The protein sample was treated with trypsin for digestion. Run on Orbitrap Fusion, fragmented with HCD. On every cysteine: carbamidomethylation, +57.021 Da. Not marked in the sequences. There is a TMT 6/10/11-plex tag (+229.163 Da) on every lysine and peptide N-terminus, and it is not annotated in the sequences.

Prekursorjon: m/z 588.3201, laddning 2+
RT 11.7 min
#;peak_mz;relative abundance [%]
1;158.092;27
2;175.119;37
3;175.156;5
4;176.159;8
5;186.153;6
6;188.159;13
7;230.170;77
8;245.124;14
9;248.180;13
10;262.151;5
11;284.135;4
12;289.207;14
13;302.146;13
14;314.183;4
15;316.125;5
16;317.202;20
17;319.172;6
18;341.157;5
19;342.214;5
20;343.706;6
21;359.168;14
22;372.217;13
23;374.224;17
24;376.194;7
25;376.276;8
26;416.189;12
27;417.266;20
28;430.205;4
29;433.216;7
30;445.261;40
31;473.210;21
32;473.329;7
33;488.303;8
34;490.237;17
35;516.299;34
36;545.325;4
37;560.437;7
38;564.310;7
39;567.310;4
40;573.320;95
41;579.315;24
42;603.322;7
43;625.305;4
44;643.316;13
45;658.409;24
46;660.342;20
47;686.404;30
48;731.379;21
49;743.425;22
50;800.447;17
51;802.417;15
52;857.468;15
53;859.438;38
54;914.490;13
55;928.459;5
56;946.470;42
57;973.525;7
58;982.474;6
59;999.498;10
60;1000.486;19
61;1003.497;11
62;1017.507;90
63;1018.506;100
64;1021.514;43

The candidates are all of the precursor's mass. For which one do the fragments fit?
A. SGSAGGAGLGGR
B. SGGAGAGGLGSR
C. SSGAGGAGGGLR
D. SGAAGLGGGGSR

It is D, SGAAGLGGGGSR. The counts of b and y ions that match are 5 for A, 9 for B, 3 for C and 21 for D.

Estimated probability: 0.99
Matched peaks: 158.092 (y(1)-NH3); 175.119 (y(1)); 230.170 (tag ion); 245.124 (y(2)-NH3); 262.151 (y(2)); 289.207 (a(1)); 302.146 (y(3)-NH3); 317.202 (b(1)); 319.172 (y(3)); 359.168 (y(4)-NH3); 374.224 (b(2)); 376.194 (y(4)); 416.189 (y(5)-NH3); 417.266 (a(3)); 433.216 (y(5)); 445.261 (b(3)); 473.210 (y(6)-NH3); 488.303 (a(4)); 490.237 (y(6)); 516.299 (b(4)); 545.325 (a(5)); 573.320 (b(5)); 579.315 (p-H2O++); 603.322 (y(7)); 643.316 (y(8)-NH3); 658.409 (a(6)); 660.342 (y(8)); 686.404 (b(6)); 731.379 (y(9)); 743.425 (b(7)); 800.447 (b(8)); 802.417 (y(10)); 857.468 (b(9)); 859.438 (y(11)); 914.490 (b(10))